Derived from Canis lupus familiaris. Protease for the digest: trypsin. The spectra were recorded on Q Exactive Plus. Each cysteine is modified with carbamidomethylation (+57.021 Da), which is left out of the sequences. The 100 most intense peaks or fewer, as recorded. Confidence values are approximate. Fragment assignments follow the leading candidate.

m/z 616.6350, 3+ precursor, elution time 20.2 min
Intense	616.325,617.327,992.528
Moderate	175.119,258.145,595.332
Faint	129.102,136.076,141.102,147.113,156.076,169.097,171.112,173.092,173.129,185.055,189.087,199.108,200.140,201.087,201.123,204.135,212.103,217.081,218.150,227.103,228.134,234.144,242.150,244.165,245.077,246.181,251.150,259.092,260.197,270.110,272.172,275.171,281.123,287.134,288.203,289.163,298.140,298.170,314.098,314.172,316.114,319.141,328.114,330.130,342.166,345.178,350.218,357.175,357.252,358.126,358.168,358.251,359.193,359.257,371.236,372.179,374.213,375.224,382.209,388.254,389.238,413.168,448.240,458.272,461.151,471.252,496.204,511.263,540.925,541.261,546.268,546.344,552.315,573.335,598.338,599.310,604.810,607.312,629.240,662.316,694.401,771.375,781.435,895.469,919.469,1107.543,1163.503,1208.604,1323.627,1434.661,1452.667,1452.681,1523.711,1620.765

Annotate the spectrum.
y1 +R 175.119, y2 +P 272.172, y3 +V 371.236, y4 +S 458.272, y5 +H 595.332, y5++ 298.170, y6 +V 694.401, y7 +S 781.435, y8 +N 895.469, y8++ 448.240, y9 +P 992.528, y10 +D 1107.543, y11 +T 1208.604, y11++ 604.810, y12 +D 1323.627, y12++ 662.316, y13 +E 1452.667, y14 +A 1523.711, y15 +P 1620.765, y15+++ 540.925, b2 +VQ 228.134, y5-H2O++ 289.163, y7-H2O++ 382.209, y13-H2O 1434.661, a2 200.140, int PAE 298.140, int AED 316.114, int PAED 413.168, int EDTD 461.151, int PAEDTD 629.240, y15+++ iso1 541.261

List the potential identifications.
VQPAEDTDPNSVHSVPR
P(correct): 99%
Close rivals: none in contention